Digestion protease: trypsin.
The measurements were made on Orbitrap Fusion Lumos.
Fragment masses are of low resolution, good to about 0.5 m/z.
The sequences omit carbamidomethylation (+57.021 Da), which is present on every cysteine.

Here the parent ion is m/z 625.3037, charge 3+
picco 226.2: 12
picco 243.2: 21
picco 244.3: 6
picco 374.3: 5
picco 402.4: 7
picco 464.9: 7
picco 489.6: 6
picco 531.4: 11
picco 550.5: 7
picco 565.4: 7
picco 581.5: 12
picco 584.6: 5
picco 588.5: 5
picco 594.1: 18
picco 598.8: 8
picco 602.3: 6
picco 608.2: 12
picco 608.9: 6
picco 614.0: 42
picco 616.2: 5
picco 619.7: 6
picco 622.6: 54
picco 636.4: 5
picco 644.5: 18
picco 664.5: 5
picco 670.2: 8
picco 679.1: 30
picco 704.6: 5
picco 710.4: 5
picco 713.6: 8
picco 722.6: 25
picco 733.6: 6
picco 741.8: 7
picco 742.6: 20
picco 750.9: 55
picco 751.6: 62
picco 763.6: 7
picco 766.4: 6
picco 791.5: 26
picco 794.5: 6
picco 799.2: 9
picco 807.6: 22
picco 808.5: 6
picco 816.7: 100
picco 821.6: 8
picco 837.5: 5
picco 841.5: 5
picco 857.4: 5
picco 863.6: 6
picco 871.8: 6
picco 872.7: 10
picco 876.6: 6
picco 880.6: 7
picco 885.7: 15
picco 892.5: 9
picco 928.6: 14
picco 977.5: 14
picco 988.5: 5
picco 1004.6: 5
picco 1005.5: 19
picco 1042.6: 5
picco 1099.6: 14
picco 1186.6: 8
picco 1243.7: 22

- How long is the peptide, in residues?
  Length: 17 residues.

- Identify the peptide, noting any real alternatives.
  NQMGSLGSGNHFLEVQR - 99%

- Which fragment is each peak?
  m/z 226.2: b2-17
m/z 243.2: b2
m/z 374.3: b3
m/z 402.4: y3
m/z 531.4: y4
m/z 550.5: y9^2
m/z 594.1: y10^2
m/z 622.6: y11^2
m/z 644.5: y5
m/z 679.1: y12^2
m/z 722.6: y13^2
m/z 750.9: y14^2
m/z 791.5: y6
m/z 807.6: y15-18^2
m/z 816.7: y15^2
m/z 841.5: b16-18^2
m/z 880.6: y16^2
m/z 928.6: y7
m/z 1042.6: y8
m/z 1099.6: y9
m/z 1186.6: y10
m/z 1243.7: y11

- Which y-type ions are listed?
  y3, y4, y5, y6, y7, y8, y9, y10, y11, y12, y13, y14, y15 and y16.

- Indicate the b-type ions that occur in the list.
  b2 and b3.